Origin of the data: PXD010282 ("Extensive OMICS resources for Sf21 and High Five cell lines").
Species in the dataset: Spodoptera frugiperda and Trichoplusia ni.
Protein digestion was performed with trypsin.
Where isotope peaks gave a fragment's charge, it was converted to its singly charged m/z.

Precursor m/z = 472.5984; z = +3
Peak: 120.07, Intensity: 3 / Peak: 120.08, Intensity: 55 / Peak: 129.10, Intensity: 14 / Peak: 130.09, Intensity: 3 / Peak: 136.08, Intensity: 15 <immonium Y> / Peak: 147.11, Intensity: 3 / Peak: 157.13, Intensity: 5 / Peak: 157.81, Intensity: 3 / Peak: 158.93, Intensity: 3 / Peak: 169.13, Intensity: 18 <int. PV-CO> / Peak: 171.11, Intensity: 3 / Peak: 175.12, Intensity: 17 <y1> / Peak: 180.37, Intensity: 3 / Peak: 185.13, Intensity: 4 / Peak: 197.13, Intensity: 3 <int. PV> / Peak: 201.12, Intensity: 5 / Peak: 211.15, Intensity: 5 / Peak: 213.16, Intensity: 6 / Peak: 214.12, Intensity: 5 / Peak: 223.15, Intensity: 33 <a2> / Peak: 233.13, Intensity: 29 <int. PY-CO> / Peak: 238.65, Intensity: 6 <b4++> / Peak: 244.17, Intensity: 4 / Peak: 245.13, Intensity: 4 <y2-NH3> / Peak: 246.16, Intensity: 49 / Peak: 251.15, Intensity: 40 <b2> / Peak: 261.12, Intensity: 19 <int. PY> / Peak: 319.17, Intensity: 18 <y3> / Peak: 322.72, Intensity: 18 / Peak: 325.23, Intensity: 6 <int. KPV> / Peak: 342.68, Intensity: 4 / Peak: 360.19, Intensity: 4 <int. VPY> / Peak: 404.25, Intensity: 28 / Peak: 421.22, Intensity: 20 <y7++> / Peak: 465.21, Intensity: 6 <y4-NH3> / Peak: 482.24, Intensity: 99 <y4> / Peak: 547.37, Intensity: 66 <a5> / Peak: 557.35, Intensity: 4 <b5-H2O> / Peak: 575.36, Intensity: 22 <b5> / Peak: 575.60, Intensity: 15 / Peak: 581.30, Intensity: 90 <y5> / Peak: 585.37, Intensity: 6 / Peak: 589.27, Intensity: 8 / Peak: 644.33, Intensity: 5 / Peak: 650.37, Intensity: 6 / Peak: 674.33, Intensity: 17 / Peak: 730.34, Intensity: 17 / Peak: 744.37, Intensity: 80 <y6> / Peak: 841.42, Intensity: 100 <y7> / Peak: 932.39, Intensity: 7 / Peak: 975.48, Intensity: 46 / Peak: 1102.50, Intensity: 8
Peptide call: HIKPVPYVYGSR (confidence 0.99)
Formula: C67H102N18O16
Precursor mass error: +0.9 ppm
Share of listed intensity explained: 66%
Bond coverage: 8 of 11
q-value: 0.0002
From protein: Glucose-6-phosphate 1-dehydrogenase (LOC113501060, A0A7E5WBQ7)
Measured neutral mass: 1414.773 Da